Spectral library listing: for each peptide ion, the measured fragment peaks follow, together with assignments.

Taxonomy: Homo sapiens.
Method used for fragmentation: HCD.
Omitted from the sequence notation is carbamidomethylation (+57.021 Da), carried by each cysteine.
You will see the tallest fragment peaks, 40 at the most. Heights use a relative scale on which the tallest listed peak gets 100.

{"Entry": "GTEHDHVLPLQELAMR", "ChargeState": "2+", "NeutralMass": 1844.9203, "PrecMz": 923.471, "m_z": [110.072, 141.067, 147.113, 175.119, 183.150, 253.093, 285.192, 302.750, 397.183, 425.180, 477.850, 490.280, 510.024, 522.189, 540.206, 602.308, 635.286, 649.270, 677.261, 747.381, 748.336, 758.319, 776.330, 778.332, 779.917, 852.389, 860.471, 871.399, 889.417, 914.474, 914.969, 957.522, 1070.603, 1169.672, 1288.627, 1290.639, 1306.740, 1359.742, 1421.771, 1422.756], "h": [21, 3, 5, 15, 4, 17, 3, 3, 9, 7, 4, 5, 4, 6, 41, 4, 5, 17, 37, 7, 30, 9, 49, 6, 20, 5, 4, 8, 51, 36, 46, 100, 73, 40, 16, 8, 52, 15, 17, 16], "ion": ["H immonium", "b2-18", "", "y1", "", "internal-HD", "", "", "a4", "b4", "", "y4", "", "b5-18", "b5", "y5-17", "", "a6", "b6", "y6", "a7", "b7-18", "b7", "", "y13^2", "", "y7", "b8-18", "b8", "prec-18^2", "prec-17^2", "y8", "y9", "y10", "", "", "y11", "", "y12", ""]}
Probability correct: 99%

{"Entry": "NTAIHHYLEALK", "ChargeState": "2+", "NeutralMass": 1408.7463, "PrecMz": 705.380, "m_z": [110.072, 129.102, 130.086, 136.076, 147.113, 188.103, 198.087, 216.098, 259.139, 260.197, 269.125, 275.125, 287.134, 301.129, 331.234, 376.149, 396.203, 447.224, 460.277, 475.219, 505.776, 537.279, 540.270, 573.360, 575.786, 597.836, 674.334, 680.313, 696.869, 727.377, 736.421, 751.356, 837.407, 864.430, 873.485, 1010.542, 1079.523, 1080.542, 1123.617, 1150.567], "h": [74, 63, 46, 12, 65, 11, 21, 99, 11, 41, 11, 22, 55, 11, 34, 79, 11, 25, 22, 29, 34, 28, 44, 21, 55, 12, 33, 12, 47, 20, 33, 21, 31, 37, 74, 100, 32, 11, 19, 42], "ion": ["H immonium", "y1-18", "y1-17", "Y immonium", "y1", "a2", "b2-18", "b2", "a3", "y2", "b3-18", "internal-HH", "b3", "internal-HY", "y3", "", "", "", "y4", "", "y8^2", "b5", "b9^2", "y5", "b10^2", "y10^2", "b6", "", "prec-17^2", "", "y6", "", "b7", "", "y7", "y8", "b9", "", "y9", "b10"]}
Probability correct: 99%